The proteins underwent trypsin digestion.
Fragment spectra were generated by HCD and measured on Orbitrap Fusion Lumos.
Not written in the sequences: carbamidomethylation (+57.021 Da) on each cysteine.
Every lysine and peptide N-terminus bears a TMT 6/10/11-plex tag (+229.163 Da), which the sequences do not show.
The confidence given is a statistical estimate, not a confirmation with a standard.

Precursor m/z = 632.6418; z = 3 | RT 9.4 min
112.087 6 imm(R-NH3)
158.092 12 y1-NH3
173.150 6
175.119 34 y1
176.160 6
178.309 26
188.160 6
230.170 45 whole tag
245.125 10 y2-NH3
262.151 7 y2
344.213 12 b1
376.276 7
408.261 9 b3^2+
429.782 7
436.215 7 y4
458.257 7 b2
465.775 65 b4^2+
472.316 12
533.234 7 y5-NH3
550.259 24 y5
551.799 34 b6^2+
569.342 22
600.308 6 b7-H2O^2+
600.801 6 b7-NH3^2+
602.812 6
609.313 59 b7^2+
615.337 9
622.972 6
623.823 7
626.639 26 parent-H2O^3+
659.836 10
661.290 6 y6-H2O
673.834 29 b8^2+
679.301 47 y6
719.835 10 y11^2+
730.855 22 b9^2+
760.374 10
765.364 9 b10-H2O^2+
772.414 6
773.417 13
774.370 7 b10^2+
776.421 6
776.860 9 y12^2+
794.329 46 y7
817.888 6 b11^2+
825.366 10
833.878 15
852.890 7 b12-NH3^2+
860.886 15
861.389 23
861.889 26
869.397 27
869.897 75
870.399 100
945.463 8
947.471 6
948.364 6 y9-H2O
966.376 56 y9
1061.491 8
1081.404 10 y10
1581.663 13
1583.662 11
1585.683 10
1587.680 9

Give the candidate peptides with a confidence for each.
NNKDGDDENSSSR (confidence 0.99)